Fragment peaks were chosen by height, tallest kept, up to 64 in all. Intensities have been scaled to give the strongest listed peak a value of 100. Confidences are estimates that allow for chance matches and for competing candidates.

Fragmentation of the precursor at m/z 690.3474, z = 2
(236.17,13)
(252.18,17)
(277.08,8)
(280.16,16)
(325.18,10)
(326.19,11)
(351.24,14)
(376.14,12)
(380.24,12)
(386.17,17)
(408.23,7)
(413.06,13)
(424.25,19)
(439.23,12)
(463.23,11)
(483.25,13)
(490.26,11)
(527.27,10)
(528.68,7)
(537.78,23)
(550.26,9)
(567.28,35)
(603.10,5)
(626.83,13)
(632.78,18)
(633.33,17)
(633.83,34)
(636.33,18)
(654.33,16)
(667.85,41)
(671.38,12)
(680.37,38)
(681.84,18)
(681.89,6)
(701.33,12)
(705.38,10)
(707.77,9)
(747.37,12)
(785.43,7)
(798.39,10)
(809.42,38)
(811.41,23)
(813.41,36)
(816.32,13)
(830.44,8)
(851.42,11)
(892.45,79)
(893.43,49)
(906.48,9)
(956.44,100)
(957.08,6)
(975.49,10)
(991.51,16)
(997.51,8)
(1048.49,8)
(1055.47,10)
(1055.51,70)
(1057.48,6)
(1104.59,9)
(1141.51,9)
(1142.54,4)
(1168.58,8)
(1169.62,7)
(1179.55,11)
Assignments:
439.23,y3 +TYR
567.28,y4 +Q
680.37,y5 +L
809.42,y6 +E
956.44,y7 +M(ox)
1055.51,y8 +V
1168.58,y9 +I
633.33,y10^2 +P
325.18,b3 +(cam)-GPI
424.25,b4 +V
813.41,b7 +M(ox)EL
550.26,y4-NH3
892.45,y7-CH4SO
991.51,y8-CH4SO
1104.59,y9-CH4SO
636.33,b6-CH4SO
681.84,precursor-NH3^2
Candidate sequences:
  (cam)-GPIVM(ox)ELQTYR | fairly confident
Modified residues: carbamidomethylation on the N-terminus and oxidation on M5
Chemical formula: C60H98N16O19S
Precursor error: -8.1 ppm
Bond coverage: 8 of 10
Protein: Pyruvate dehydrogenase E1 component subunit alpha, testis-specific form, mitochondrial (Pdha2, P35487)
Protein's organism: Mus musculus
Measured neutral mass: 1378.680 Da
Order not fixed by the main ion series: T9-R11

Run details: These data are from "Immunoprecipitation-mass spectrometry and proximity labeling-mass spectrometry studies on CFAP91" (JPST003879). The origin of the sample is Mus musculus. The study asks which proteins interact with or lie close to the radial spoke 3 protein CFAP91 in mouse testis and sperm. Testis lysates from wild-type mice and from Cfap91 knockout mice rescued with a CFAP91-BioID2-3xFLAG transgene were immunoprecipitated with anti-FLAG. Sperm from the same genotypes were biotin-labelled and streptavidin pull-downs were analysed by LC-MS/MS. Conditions of this sample: method: nanoLC-MS/MS, timsTOF Pro. Digestion enzyme: trypsin.